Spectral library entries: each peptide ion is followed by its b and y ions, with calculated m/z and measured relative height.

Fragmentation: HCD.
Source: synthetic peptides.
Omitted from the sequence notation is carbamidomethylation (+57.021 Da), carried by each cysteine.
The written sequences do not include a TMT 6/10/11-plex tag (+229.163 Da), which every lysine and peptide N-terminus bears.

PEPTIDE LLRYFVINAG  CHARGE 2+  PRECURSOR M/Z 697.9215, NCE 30
147.076[7][y2+] 261.119[15][y3+] 343.254[11][b1+] 374.203[4][y4+] 456.338[4][b2+] 461.789[9][b5++] 511.323[23][b6++] 567.865[36][b7++]
624.887[100][b8++] 660.406[42][b9++] 922.571[4][b5+] 1021.640[15][b6+] 1052.589[6][y9+] 1134.724[15][b7+] 1248.767[2][b8+]

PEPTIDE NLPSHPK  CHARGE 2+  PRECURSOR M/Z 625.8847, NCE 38
344.213[44][b1+] 376.276[17][y1+] 397.740[2][y5++] 454.282[3][y6++] 457.297[43][b2+] 473.328[100][y2+] 554.350[3][b3+] 610.387[7][y3+]
641.382[10][b4+] 697.419[4][y4+] 778.441[25][b5+] 794.472[41][y5+] 907.556[6][y6+]

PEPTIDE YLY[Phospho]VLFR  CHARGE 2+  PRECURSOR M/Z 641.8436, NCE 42
175.119[100][y1+] 322.187[26][y2+] 393.234[48][b1+] 435.271[12][y3+] 506.318[50][b2+] 534.340[10][y4+] 749.347[73][b3+] 777.370[9][y5+]
848.416[47][b4+] 890.454[16][y6+] 961.500[10][b5+] 1108.568[13][b6+]

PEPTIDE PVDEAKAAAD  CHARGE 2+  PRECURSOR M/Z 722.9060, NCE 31
426.291[15][b2+] 541.318[65][b3+] 549.832[32][b6++] 585.350[34][b7++] 620.869[85][b8++] 656.387[100][b9++] 670.361[17][b4+] 704.414[8][y5+]
741.398[6][b5+] 775.451[15][y6+] 904.494[47][y7+] 1019.521[13][y8+] 1118.589[5][y9+]

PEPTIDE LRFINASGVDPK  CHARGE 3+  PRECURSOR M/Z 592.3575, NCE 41
237.168[10][y2++] 250.181[7][b2++] 323.716[2][b3++] 343.254[3][b1+] 376.276[27][y1+] 380.258[1][b4++] 437.279[10][b5++] 472.798[5][b6++]
473.328[100][y2+] 499.355[2][b2+] 516.314[9][b7++] 544.824[14][b8++] 588.355[6][y3+] 594.359[3][b9++] 651.872[20][b10++] 744.445[2][y5+]
759.508[1][b4+] 831.477[2][y6+] 873.551[3][b5+] 944.588[1][b6+] 1088.641[4][b8+] 1302.737[4][b10+]

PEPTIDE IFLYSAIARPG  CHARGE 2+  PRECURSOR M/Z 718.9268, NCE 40
173.092[71][y2+] 329.193[11][y3+] 343.254[100][b1+] 400.230[11][y4+] 490.323[79][b2+] 513.314[6][y5+] 584.352[12][y6+] 603.407[63][b3+]
632.884[14][b9++] 671.383[21][y7+] 766.470[29][b4+] 834.447[27][y8+] 853.502[35][b5+] 924.539[34][b6+] 947.531[20][y9+] 1037.623[9][b7+]
1094.599[40][y10+] 1108.660[8][b8+]

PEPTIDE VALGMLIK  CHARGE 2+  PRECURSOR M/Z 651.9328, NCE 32
329.239[79][b1+] 376.276[70][y1+] 400.276[68][b2+] 489.360[42][y2+] 513.360[60][b3+] 570.381[26][b4+] 602.444[30][y3+] 701.422[36][b5+]
733.484[24][y4+] 790.506[84][y5+] 814.506[51][b6+] 903.590[44][y6+] 927.590[40][b7+] 974.627[100][y7+]

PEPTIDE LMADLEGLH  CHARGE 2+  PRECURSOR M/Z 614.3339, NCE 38
156.077[100][y1+] 269.161[8][y2+] 326.182[8][y3+] 343.254[14][b1+] 455.225[2][y4+] 474.295[10][b2+] 545.332[6][b3+] 568.309[4][y5+]
660.359[48][b4+] 773.443[19][b5+] 902.485[18][b6+] 959.507[42][b7+] 1072.591[9][b8+]

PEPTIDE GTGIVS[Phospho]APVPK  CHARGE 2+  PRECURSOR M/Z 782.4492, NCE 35
287.192[6][b1+] 376.276[18][y1+] 388.239[6][b2+] 445.261[12][b3+] 473.328[100][y2+] 558.345[21][b4+] 572.397[3][y3+] 657.413[13][b5+]
669.450[16][y4+] 740.487[6][y5+] 1188.623[1][b10+]